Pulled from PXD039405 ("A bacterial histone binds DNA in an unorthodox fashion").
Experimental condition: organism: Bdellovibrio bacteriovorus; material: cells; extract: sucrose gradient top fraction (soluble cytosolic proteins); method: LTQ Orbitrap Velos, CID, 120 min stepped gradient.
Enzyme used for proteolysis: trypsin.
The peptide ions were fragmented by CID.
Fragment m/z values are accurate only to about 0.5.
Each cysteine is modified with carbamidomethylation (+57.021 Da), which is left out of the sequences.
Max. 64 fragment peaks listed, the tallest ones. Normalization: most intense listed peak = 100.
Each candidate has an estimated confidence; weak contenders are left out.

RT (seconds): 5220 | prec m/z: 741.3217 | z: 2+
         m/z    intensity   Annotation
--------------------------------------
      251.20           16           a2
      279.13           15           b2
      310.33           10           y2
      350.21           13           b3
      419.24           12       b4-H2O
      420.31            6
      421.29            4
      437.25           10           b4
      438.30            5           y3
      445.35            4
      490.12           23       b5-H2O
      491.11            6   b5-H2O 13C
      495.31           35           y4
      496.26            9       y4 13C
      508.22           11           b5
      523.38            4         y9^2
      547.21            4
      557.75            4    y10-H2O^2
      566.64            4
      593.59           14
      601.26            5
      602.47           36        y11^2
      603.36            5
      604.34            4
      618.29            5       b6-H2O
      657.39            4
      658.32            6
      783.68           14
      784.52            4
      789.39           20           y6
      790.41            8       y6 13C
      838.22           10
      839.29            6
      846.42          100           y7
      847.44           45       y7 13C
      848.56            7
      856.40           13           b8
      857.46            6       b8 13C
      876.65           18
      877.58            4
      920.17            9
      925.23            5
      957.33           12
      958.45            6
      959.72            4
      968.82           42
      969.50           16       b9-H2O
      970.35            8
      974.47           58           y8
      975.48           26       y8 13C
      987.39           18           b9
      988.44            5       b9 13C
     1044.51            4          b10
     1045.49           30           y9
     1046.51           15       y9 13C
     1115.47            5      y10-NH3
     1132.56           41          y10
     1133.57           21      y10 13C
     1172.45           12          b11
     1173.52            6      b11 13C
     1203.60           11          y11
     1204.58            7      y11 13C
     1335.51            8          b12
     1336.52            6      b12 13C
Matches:
1. DYASAQGYMGQYK - near certain, 99%
Molecular formula: C65H92N16O22S
Calculated mass: 1480.6293 Da
Bonds covered: 11 of 12
Protein match: Histidinol-phosphate aminotransferase (hisC, P60998)
Residues: 207-219
Precursor neutral mass: 1480.629 Da
Order not shown by the fragments: D1-Y2